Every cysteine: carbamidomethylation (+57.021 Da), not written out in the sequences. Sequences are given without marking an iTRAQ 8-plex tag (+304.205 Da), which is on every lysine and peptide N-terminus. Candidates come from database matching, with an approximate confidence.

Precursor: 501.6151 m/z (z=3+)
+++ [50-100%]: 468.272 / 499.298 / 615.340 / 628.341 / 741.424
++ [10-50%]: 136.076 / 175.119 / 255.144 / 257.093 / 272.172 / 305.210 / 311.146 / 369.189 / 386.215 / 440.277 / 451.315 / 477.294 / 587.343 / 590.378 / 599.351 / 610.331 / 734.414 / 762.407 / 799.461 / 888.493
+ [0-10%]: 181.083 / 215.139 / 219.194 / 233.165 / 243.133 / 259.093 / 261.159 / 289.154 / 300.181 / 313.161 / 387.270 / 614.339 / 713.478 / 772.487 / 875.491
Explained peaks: {"y1": 175.12, "y2": 272.17, "y3": 386.22, "y4": 499.30, "y5": 628.34, "y6": 741.42, "y7": 888.49, "b1": 468.27, "b2": 615.34, "b3": 762.41, "b4": 875.49, "y2-NH3": 255.14, "y3-NH3": 369.19, "y5-H2O": 610.33, "a1": 440.28, "a2": 587.34, "a3": 734.41, "internal LE-CO": 215.14, "internal FL-CO": 233.17, "internal LE": 243.13, "internal FL": 261.16, "Y immonium": 136.08, "tag ion": 305.21}
Best match: YFFLELNPR
Probability: 98%
PTMs: only the fixed ones
Formula: C66[13C]7H107N16[15N]O17
Monoisotopic mass: 1501.8236 Da
Precursor mass error: -0.1 ppm
Intensity explained: 79%
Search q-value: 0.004
Source protein: Acetyl-coa carboxylase (ACC1, B7G7S4)

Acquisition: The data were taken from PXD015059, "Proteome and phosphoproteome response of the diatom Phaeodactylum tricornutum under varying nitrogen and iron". The sample derives from Phaeodactylum tricornutum. Experimental condition: material: cells. The proteins underwent trypsin digestion. The instrument in this experiment was LTQ Orbitrap Velos.